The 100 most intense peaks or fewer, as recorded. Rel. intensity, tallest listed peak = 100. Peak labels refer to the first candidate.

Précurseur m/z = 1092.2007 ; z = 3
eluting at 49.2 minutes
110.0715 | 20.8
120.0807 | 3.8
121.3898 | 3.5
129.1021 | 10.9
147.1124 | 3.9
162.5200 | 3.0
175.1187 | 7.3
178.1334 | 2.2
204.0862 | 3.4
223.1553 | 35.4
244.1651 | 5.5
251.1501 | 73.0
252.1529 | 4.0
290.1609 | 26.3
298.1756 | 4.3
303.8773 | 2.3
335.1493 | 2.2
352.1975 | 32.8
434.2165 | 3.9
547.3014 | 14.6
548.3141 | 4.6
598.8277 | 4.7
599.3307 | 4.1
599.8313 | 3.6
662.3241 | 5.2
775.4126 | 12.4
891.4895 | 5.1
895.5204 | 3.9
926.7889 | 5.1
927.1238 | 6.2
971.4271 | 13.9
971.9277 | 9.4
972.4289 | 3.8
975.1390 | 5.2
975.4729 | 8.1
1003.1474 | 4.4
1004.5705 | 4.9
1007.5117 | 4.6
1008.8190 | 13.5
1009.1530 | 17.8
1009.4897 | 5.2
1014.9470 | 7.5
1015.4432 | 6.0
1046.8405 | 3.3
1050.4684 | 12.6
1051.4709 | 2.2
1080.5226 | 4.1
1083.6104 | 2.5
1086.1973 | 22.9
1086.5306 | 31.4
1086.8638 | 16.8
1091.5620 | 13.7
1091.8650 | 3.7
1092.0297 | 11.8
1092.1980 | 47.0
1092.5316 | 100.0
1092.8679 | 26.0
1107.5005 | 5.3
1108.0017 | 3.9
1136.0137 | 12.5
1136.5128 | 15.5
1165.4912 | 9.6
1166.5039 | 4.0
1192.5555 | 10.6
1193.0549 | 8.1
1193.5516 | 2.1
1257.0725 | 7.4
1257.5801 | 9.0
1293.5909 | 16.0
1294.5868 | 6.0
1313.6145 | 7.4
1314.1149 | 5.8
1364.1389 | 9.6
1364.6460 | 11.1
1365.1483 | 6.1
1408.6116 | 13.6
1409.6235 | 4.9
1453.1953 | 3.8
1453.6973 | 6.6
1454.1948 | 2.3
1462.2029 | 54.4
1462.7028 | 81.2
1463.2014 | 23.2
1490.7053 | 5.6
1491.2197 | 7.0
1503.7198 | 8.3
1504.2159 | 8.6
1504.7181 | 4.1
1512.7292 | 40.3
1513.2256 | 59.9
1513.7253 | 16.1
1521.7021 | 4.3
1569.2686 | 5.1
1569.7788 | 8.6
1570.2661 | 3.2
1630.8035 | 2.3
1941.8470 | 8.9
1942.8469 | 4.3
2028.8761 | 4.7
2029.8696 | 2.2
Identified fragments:
y_1 +R: 175.12
y_2 +C(cam): 335.15
y_3 +V: 434.22
y_4 +I: 547.30
y_5 +D: 662.32
y_6 +L: 775.41
y_8 +C(cam)D: 1050.47
y_9 +D: 1165.49
y_10 +K: 1293.59
y_11 +D: 1408.61
y_12 +I: 1521.70
y_15 +PC(cam)Y: 1941.85
y_15^2: 971.43
y_16 +S: 2028.88
y_16^2: 1014.95
y_18^2 +GK: 1107.50
y_19^2 +G: 1136.01
y_20^2 +L: 1192.56
y_21^2 +E: 1257.07
y_22^2 +L: 1313.61
y_23^2 +T: 1364.14
y_25^2 +PV: 1462.20
y_25^3: 975.14
y_26^2 +T: 1512.73
y_26^3: 1008.82
y_27^2 +L: 1569.27
b_2 +HL: 251.15
b_3 +T: 352.20
b_5 +PV: 548.31
b_8 +TLE: 891.49
b_9 +L: 1004.57
y_25-H2O^2: 1453.20
a_2: 223.16
prec-H2O^3: 1086.20
prec^3: 1092.20
internal-TPV: 298.18
imm(H): 110.07
b_2+i: 252.15
y_15^2+i: 971.93
y_15^2+2i: 972.43
y_25^3+i: 975.47
y_26^3+i: 1009.15
y_26^3+2i: 1009.49
y_16^2+i: 1015.44
y_8+i: 1051.47
prec-H2O^3+i: 1086.53
prec-H2O^3+2i: 1086.86
prec^3+i: 1092.53
prec^3+2i: 1092.87
y_18^2+i: 1108.00
y_19^2+i: 1136.51
y_9+i: 1166.50
y_20^2+i: 1193.05
y_20^2+2i: 1193.55
y_21^2+i: 1257.58
y_10+i: 1294.59
y_22^2+i: 1314.11
y_23^2+i: 1364.65
y_23^2+2i: 1365.15
y_11+i: 1409.62
y_25-H2O^2+i: 1453.70
y_25-H2O^2+2i: 1454.19
y_25^2+i: 1462.70
y_25^2+2i: 1463.20
y_26^2+i: 1513.23
y_26^2+2i: 1513.73
y_27^2+i: 1569.78
y_15+i: 1942.85
y_16+i: 2029.87
Call: HLTPVTLELGGKSPC(cam)YIDKDC(cam)DLDIVC(cam)R (firm)
Molecular formula: C140H228N38O46S3 | Calculated monoisotopic mass: 3273.5832 Da | Error: -0.9 ppm | Backbone bonds with an ion: 22 of 27 | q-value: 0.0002 | Source protein: Aldehyde dehydrogenase family 3 member A2 (ALDH3A2, P51648) | Protein's organism: Homo sapiens | Neutral mass: 3273.580 Da

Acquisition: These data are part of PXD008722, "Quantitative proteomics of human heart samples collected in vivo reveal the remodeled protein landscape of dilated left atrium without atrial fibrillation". Species sampled: Homo sapiens. The sample: material: right atrium biopsy; clinical group: mitral valve regurgitation; fraction: 9. Proteins were subjected to digestion with trypsin. Fragmentation: HCD; instrument: Q Exactive.